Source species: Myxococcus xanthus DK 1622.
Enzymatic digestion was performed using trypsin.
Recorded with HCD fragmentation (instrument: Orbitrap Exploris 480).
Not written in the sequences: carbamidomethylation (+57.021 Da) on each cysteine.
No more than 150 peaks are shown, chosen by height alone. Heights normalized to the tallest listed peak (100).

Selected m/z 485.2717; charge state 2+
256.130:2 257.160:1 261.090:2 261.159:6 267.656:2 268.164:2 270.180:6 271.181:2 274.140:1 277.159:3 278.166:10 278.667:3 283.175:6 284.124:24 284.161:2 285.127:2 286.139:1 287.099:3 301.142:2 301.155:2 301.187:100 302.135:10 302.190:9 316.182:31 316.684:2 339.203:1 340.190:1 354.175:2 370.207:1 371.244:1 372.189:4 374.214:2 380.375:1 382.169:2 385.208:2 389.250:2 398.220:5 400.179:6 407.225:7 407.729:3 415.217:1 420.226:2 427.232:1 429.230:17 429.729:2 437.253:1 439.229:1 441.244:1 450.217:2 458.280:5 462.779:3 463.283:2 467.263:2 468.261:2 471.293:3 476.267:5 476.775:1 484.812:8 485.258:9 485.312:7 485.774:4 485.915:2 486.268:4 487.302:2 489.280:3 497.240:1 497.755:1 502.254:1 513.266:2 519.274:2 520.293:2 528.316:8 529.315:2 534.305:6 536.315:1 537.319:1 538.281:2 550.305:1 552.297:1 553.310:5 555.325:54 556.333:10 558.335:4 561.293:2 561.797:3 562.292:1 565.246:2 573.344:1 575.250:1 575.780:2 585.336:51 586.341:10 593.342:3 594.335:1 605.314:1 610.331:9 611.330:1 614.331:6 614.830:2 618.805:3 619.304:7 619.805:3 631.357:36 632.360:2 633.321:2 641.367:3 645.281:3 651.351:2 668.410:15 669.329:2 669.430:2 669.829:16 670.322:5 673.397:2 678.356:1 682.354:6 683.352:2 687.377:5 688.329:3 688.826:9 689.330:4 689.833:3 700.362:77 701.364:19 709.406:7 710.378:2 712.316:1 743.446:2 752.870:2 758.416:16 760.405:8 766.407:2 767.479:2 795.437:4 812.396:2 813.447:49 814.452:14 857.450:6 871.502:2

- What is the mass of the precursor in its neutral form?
  Neutral mass = 2 × (m/z − 1.00728) = 968.529 Da.

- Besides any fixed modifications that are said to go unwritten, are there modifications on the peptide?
  Modifications to report: none.

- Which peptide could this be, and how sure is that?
  GVLDGGGLPGK
Conf.: 99%

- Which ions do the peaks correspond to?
  268.164 int GLP, 270.180 b3, 271.181 b3 13C, 283.175 y3-18, 284.161 y3-17, 286.139 int LDG, 287.099 int DGGG, 301.187 y3, 302.190 y3 13C, 385.208 b4, 398.220 y9-18^2+, 407.225 y9^2+, 407.729 y9^2+ 13C, 471.293 y5, 476.267 precursor-18^2+, 528.316 y6, 529.315 y6 13C, 585.336 y7, 586.341 y7 13C, 651.351 b8-18, 682.354 y8-18, 683.352 y8-18 13C, 700.362 y8, 701.364 y8 13C, 766.407 b9, 795.437 y9-18, 813.447 y9, 814.452 y9 13C

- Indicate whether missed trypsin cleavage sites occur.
  None were missed.

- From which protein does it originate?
  DNA gyrase subunit B (gyrB, O33367), residues 408 to 418.